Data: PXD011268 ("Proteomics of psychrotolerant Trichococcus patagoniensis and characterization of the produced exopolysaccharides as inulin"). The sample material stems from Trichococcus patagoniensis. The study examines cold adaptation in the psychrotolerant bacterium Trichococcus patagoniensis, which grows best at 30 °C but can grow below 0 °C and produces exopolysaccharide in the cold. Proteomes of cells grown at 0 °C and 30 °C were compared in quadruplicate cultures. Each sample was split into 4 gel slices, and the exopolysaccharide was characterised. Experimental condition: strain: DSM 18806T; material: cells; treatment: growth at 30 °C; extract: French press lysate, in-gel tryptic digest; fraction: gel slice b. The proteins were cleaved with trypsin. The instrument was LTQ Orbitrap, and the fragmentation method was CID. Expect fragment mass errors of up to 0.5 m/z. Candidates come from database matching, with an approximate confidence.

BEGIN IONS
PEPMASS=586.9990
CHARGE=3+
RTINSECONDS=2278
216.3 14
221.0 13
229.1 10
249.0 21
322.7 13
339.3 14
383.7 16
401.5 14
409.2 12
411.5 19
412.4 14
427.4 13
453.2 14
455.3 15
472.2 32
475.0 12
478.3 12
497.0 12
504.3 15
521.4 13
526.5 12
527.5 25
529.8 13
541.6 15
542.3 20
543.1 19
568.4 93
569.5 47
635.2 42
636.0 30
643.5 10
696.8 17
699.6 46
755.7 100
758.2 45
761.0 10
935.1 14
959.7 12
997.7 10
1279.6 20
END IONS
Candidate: TFIQPTQELRELGVK, fairly confident
PTMs: none
Calculated mass: 1757.9676 Da
Intensity explained: 32%
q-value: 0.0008
Protein: Amidophosphoribosyltransferase (purF, A0A2T5IIH2)
Residues: 325-339
Organism: Trichococcus patagoniensis
Annotated peaks: 221.0 a2; 229.1 y2-NH3; 249.0 b2; 409.2 b7(2+); 472.2 y8(2+); 529.8 b9(2+); 635.2 y11(2+); 699.6 y12(2+); 755.7 y13(2+)